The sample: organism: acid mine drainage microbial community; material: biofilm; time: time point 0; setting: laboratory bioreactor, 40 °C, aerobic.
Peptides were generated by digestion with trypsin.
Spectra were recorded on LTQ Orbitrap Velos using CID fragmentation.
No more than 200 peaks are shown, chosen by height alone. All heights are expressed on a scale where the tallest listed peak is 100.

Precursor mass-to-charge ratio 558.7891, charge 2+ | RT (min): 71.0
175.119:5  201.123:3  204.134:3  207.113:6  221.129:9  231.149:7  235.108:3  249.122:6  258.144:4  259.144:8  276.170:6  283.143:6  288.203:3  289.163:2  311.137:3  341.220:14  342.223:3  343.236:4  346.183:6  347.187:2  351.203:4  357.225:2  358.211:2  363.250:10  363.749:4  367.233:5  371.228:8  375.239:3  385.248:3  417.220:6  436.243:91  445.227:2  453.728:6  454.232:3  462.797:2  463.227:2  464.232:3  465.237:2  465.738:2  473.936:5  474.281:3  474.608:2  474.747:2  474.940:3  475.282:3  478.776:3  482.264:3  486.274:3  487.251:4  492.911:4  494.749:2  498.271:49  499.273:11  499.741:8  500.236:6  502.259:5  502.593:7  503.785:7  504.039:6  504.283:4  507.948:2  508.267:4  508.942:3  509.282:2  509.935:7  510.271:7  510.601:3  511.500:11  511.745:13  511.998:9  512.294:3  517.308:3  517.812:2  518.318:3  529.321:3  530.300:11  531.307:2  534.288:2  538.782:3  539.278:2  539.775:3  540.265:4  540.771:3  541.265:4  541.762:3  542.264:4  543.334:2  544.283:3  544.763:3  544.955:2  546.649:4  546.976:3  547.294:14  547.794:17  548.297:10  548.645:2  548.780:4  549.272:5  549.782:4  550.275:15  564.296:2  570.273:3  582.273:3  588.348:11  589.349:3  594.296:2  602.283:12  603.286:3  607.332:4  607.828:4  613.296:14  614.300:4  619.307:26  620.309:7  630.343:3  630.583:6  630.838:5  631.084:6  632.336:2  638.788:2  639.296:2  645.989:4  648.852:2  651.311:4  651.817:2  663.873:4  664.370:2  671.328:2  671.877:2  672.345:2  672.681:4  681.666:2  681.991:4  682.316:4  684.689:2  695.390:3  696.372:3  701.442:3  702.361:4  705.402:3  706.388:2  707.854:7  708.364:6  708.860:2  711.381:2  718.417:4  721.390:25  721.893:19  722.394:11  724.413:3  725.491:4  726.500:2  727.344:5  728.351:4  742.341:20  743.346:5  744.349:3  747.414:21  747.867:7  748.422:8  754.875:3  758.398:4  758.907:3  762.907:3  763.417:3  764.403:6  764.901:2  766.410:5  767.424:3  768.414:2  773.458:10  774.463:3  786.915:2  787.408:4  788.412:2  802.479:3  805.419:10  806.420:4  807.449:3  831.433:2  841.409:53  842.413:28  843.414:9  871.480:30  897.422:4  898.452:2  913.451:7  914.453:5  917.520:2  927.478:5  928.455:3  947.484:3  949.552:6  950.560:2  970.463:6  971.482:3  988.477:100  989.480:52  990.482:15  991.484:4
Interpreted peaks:
ion	m/z
y8	988.477
y7	841.409
y8 isotope	989.480
y4	498.271
y7 isotope	842.413
b5	619.307
y6	742.341
parent-NH3++	550.275
y8 2nd isotope	990.482
y5	613.296
b5-NH3	602.283
y4 isotope	499.273
y7 2nd isotope	843.414
b2-NH3	259.144
b5 isotope	620.309
b7	913.451
b2	276.170
b8	970.463
y6 isotope	743.346
b7 isotope	914.453
y5 isotope	614.300
y3	351.203
b4-NH3	487.251
y8 3rd isotope	991.484
y2	204.134
b3	375.239
y6 2nd isotope	744.349
b4-H2O	486.274
b5-NH3 isotope	603.286
b3-NH3	358.211
b3-H2O	357.225
Assignment: KFVEDFFGK (prob. 99%)
Modified residues: none
Intensity explained: 36%
Backbone bonds with an ion: 8 of 8
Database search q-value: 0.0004
Residues whose order the peaks leave open: none